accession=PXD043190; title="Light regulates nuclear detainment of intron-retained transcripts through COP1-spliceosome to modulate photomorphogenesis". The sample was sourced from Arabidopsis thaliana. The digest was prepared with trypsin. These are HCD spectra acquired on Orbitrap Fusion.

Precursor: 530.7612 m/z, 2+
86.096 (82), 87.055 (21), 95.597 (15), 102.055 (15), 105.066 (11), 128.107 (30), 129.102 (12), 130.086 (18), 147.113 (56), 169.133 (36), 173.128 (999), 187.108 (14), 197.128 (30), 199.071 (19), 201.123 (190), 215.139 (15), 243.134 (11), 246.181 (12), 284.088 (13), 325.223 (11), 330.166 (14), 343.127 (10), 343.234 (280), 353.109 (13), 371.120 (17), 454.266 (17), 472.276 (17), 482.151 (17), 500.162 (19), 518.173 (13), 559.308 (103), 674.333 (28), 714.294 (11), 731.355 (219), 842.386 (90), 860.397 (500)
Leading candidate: SIEGDSEPVK
How sure: confident
Close rivals: -
Modified residues: none | Precursor mass error: -0.5 ppm | Intensity explained: 93% | Bonds covered: 8 of 9 | Neutral mass: 1059.508 Da | Specificity: one end was not made by the enzyme | Stretches of unproven order: S1-I2
Interpreted peaks: 147.113 -> y1; 246.181 -> y2; 343.234 -> y3; 472.276 -> y4; 559.308 -> y5; 674.333 -> y6; 731.355 -> y7; 860.397 -> y8; 201.123 -> b2; 330.166 -> b3; 129.102 -> y1-H2O; 130.086 -> y1-NH3; 325.223 -> y3-H2O; 454.266 -> y4-H2O; 842.386 -> y8-H2O; 173.128 -> a2; 169.133 -> int. PV-CO; 197.128 -> int. PV; 215.139 -> int. IE-CO; 243.134 -> int. IE; 86.096 -> immonium L/I; 102.055 -> immonium E